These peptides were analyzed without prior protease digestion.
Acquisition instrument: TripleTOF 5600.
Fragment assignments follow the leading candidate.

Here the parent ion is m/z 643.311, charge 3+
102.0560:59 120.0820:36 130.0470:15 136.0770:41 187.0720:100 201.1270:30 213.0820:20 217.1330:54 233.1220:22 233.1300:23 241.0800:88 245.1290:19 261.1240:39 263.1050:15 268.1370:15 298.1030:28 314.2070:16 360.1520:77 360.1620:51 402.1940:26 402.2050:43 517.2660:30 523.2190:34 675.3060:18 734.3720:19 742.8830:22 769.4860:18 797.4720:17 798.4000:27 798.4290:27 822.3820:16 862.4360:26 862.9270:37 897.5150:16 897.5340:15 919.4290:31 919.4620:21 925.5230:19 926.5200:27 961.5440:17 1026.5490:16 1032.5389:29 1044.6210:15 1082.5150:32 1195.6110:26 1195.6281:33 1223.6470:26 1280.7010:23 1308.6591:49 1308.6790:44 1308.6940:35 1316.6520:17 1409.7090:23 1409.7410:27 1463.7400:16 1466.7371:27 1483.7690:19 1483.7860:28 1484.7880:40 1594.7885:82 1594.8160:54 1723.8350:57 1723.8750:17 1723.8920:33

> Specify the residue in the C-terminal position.
G = glycine.

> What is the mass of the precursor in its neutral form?
In daltons, 1926.911, from (m/z − 1.00728) × 3.

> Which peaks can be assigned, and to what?
261.12: b2+ +YP, 523.22: b4+ +FD, 1082.52: b9+, 1195.61: b10+ +I, 1308.68: b11+ +I, 1409.71: b12+ +T, 1466.74: b13+ +G, 1594.79: b14+ +Q, 1723.84: b15+ +E, 862.44: b15++, 187.07: y2-H2O+, 233.13: a2+, 102.06: E immonium, 120.08: F immonium, 136.08: Y immonium

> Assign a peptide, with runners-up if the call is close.
YPFDFQGARIITGQEEG (99%)

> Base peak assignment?
m/z 187.0720: y2-H2O+, the last 2 residues (EG), charge 1+ after loss of water.

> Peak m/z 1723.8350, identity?
Ion: b15+. m/z: 1723.8350. Corresponds to the first 15 residues (YPFDFQGARIITGQE), charge 1+.

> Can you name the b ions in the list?
b2, b4, b9, b10, b11, b12, b13, b14 and b15.

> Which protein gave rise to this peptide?
Ectonucleoside triphosphate diphosphohydrolase 1 (ENTPD1, P49961), residues 159 to 175.